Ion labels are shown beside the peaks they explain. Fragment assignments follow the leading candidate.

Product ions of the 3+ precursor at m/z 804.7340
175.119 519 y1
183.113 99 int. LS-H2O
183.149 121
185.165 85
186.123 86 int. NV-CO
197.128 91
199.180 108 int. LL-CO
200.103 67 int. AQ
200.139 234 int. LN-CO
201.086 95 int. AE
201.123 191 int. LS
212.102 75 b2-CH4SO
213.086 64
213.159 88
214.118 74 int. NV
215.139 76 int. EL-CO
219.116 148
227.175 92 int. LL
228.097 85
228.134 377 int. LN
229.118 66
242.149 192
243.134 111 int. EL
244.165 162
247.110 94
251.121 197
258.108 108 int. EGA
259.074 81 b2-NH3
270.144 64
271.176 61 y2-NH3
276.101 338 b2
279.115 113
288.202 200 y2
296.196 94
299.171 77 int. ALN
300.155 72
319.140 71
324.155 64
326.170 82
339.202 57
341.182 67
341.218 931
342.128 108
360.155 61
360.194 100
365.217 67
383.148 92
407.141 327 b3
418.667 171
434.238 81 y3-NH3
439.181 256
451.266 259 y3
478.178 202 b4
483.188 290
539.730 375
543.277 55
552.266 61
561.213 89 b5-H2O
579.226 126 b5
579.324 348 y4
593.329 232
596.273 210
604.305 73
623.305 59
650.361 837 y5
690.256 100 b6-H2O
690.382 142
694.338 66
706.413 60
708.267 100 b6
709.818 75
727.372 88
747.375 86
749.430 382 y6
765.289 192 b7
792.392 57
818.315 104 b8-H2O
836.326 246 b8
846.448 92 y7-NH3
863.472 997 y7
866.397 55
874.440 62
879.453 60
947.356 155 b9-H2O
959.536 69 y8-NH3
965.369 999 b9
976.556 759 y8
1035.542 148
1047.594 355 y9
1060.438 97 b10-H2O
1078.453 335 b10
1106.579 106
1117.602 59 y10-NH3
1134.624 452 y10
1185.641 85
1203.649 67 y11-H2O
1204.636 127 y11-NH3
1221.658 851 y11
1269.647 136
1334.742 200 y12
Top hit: M(+15.99)QMATEGAELLSSALNVAQYLR
Reliability: 0.99
Close rivals: n/a
Mods: oxidation on M1 | Elemental formula: C102H170N28O35S2 | Explained intensity: 65% | Backbone bonds with an ion: 20 of 21 | From protein: Arginine decarboxylase (COPRO5265_0657, B5Y8A8) | Taxon: Coprothermobacter proteolyticus | Neutral mass: 2411.180 Da | Order not fixed by the main ion series: M1-Q2

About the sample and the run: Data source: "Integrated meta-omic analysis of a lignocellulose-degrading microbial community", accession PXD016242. The sample was digested using trypsin. Instrument: Q Exactive, HCD.